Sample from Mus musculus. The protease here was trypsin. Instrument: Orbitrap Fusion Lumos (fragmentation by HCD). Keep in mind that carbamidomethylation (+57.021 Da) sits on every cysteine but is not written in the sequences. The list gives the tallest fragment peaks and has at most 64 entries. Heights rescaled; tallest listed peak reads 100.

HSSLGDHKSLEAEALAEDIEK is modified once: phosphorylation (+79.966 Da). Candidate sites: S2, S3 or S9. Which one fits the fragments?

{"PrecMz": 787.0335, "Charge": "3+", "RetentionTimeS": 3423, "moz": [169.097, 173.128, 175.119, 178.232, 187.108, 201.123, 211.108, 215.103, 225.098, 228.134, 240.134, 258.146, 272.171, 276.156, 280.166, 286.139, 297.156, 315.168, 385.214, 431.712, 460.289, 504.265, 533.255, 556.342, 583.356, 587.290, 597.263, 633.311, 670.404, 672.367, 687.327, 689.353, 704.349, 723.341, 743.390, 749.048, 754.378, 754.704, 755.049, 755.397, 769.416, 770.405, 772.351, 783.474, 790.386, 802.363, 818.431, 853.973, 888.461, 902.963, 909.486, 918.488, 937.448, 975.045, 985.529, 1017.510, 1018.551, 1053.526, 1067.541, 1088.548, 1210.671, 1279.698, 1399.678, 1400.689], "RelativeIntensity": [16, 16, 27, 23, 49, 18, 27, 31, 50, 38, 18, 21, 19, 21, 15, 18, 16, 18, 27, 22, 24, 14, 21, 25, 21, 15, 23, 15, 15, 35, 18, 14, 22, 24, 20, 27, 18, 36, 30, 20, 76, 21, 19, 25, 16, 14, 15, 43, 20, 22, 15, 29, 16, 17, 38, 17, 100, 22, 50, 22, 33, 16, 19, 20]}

There is a fit between b8++ at 431.712 and b6 at 597.263 and S9, and none between b8++ at 431.712 and b6 at 597.263 and S3. Take b2 at 225.098, b8++ at 431.712 and b6 at 597.263: this evidence fits S9 and not S2. Modification site S9, peptide HSSLGDHKS(ph)LEAEALAEDIEK.

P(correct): 98%
Peaks accounted for: 225.098 b2 | 597.263 b6 | 431.712 b8++ | 704.349 y6 | 1088.548 y10 | 276.156 y2 | 258.146 y2-H2O | 888.461 y8 | 754.378 precursor-H3PO4+++ | 687.327 y6-NH3 | 1017.510 y9 | 587.290 b11-H3PO4++ | 633.311 y5 | 504.265 y4